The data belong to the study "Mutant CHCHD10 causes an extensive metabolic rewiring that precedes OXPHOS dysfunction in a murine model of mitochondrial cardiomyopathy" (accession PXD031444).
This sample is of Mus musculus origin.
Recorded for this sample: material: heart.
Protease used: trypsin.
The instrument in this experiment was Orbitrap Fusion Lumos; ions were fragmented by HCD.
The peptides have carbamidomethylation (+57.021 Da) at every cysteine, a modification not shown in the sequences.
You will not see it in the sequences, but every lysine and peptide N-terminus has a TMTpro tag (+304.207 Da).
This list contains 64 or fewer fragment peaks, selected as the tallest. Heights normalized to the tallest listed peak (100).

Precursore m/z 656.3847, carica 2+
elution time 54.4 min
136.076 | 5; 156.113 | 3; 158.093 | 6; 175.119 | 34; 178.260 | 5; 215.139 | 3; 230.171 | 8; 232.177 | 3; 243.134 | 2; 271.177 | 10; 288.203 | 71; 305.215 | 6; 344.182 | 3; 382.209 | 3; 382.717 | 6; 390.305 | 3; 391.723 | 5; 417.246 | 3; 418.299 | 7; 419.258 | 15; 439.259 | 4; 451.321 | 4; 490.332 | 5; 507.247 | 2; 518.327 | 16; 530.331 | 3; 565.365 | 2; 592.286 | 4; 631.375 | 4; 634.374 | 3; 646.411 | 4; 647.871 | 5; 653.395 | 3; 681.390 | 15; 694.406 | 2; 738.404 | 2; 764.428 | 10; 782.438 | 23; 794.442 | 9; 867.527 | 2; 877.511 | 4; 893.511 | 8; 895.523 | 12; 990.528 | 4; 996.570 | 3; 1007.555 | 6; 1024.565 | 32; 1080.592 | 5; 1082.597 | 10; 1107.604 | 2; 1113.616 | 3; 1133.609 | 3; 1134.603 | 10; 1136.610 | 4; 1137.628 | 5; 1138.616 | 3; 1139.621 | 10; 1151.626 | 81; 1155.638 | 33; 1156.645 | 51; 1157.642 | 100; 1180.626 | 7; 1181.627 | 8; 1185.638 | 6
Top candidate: NVYTLEIR - 99%
Calculated mass: 1310.7519 Da | Mass error: +2.3 ppm | Intensity explained: 43% | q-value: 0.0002 | From protein: Titin (Ttn, A2ASS6) | Precursor neutral mass: 1310.755 Da | Order not shown by the fragments: none
Fragment annotation:
ion	m/z
y2+	288.203
y1+	175.119
b6+	1024.565
b4+	782.438
b2+	518.327
b3+	681.390
b1+	419.258
b5+	895.523
b4-H2O+	764.428
y2-NH3+	271.177
y6+	794.442
y7+	893.511
y1-NH3+	158.093
intact tag	305.215
imm. Y	136.076
p-NH3++	647.871
a2+	490.332
y5+	631.375
b5-H2O+	877.511
internal TL	215.139
a6+	996.570
y4+	530.331
internal TLE	344.182
a3+	653.395
y3+	417.246
a5+	867.527
internal LE	243.134
internal YTLE	507.247